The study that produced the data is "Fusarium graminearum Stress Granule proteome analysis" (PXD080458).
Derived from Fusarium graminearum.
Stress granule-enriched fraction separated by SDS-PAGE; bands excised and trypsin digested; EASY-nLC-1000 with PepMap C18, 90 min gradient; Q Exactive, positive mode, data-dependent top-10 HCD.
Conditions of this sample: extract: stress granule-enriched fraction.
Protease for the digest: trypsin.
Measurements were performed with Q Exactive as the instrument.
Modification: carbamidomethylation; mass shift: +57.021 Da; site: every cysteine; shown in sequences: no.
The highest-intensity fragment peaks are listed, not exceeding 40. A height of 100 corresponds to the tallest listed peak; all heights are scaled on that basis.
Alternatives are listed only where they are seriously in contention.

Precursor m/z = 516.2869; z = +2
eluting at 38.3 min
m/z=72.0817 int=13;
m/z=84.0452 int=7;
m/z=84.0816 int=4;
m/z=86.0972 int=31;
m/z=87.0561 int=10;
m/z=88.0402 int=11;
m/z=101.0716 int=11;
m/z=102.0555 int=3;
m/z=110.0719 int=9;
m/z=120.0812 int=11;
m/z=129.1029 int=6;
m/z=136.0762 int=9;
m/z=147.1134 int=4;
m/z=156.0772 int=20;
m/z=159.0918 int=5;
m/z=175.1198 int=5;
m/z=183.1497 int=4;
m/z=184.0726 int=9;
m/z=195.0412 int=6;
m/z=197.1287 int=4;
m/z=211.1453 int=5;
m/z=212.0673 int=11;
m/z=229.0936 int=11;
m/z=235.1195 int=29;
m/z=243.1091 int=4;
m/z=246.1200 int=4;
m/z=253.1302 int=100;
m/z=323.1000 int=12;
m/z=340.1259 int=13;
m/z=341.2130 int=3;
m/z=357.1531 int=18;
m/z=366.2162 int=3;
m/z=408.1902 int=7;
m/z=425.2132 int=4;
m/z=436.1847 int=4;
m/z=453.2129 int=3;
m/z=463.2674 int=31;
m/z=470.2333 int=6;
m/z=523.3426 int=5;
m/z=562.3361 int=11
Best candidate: NNQLVPLPH
Confidence in the match: 99%
Mods: none; Formula: C46H74N14O13; Theoretical neutral mass: 1030.5560 Da; Precursor error: +3.2 ppm; Intensity explained: 76%; Bond coverage: 7 of 8; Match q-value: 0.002; Source protein: Chromatin modification-related protein EAF3 (FUG_LOCUS356003, A0A2H3G477); Residues: 286-294; Neutral mass: 1030.559 Da; Specificity: one end was not made by the enzyme
Ions assigned:
y1+: 156.0772
y2+: 253.1302
y3+: 366.2162
y4+: 463.2674
y5+: 562.3361
b2+: 229.0936
b3+: 357.1531
b4+: 470.2333
y2-H2O+: 235.1195
b2-NH3+: 212.0673
b3-NH3+: 340.1259
b4-NH3+: 453.2129
a1+: 87.0561
internal PL-CO: 183.1497
internal VP: 197.1287
internal PL: 211.1453
internal NQ: 243.1091
imm(V): 72.0817
imm(Q-NH3): 84.0452
imm(L/I): 86.0972
imm(Q): 101.0716
imm(H): 110.0719